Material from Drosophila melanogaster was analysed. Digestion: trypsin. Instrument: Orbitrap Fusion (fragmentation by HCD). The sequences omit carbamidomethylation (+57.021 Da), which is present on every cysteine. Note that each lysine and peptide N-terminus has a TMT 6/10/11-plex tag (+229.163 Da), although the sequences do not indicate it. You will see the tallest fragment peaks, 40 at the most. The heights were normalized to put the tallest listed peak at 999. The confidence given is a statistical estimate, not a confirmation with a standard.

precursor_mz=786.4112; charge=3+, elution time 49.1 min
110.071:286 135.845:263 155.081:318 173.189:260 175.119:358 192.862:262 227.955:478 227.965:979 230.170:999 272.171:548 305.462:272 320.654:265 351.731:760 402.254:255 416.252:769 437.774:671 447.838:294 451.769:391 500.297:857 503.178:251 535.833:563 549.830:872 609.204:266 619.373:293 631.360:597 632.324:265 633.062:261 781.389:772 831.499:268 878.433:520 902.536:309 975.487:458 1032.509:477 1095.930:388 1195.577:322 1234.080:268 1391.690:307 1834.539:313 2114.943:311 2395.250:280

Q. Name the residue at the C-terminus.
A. Arginine (R).

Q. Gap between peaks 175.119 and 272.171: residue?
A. For a gap of 97.052, the match is proline (P), with residue mass 97.053.

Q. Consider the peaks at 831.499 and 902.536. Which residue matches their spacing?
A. Between the peaks lies a gap of 71.037, matching alanine (A), for which the residue mass is 71.037.

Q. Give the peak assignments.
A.
- y1, 175.119
- y2, 272.171
- b2++, 351.731
- b3, 831.499
- b3++, 416.252
- b4, 902.536
- b4++, 451.769
- b5++, 500.297
- b6++, 549.830
- b7++, 631.360
- y8-CH4SO, 878.433
- y9-CH4SO, 975.487
- y10-CH4SO, 1032.509
- y11-CH4SO, 1195.577
- y13-CH4SO, 1391.690
- int(EM(ox)EP), 503.178
- tag ion, 230.170

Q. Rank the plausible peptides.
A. KDEAPVYGPPPAEM(ox)EPR, 0.99

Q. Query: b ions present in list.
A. b2, b3, b4, b5, b6 and b7.

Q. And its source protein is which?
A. RE40185p (TwdlC, Q5BIE5), residues 260 to 276 (not unique: other genes encoding it, 1).

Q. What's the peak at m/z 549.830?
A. Identity of m/z 549.830: b6++ - the first 6 residues (KDEAPV), charge 2+.

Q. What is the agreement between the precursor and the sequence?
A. Error in ppm: -0.9 (calculated m/z 786.4119).